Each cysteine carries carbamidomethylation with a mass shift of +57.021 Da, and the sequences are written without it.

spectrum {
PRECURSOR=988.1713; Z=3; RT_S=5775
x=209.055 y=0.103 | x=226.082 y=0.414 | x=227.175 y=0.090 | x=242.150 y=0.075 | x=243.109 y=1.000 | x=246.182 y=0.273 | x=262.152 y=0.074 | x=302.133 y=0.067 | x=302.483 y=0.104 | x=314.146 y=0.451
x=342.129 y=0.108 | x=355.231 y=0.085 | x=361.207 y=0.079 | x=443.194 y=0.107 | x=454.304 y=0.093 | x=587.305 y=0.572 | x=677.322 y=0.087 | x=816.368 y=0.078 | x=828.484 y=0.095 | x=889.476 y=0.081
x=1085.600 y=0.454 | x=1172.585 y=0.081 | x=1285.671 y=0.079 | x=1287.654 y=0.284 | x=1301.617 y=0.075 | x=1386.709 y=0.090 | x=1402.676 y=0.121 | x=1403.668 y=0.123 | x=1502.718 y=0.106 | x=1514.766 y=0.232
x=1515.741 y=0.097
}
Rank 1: NQAETLAYSIDKLITENDDKLPEDVK (0.90)
Modifications: none
Elemental formula: C128H208N32O48
Theoretical neutral mass: 2961.4819 Da
Precursor error: +3.4 ppm
Intensity explained: 65%
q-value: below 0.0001
Order not shown by the fragments: N1-Q2, T5-L13, N17-D19, K20-L21, P22-E23, V25-K26
Marked peaks: 246.18 -> y2, 361.21 -> y3, 587.31 -> y5, 828.48 -> y7, 1172.59 -> y10, 1301.62 -> y11, 1402.68 -> y12, 1515.74 -> y13, 243.11 -> b2, 314.15 -> b3, 443.19 -> b4, 226.08 -> b2-NH3, 227.18 -> int(LI), 302.13 -> int(AET), 342.13 -> int(PED), 1403.67 -> y12 isotope

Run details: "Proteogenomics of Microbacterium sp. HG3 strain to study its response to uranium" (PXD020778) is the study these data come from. Sampled organism(s): Microbacterium sp. Enzymatic digestion was performed using trypsin. The instrument was Q Exactive HF.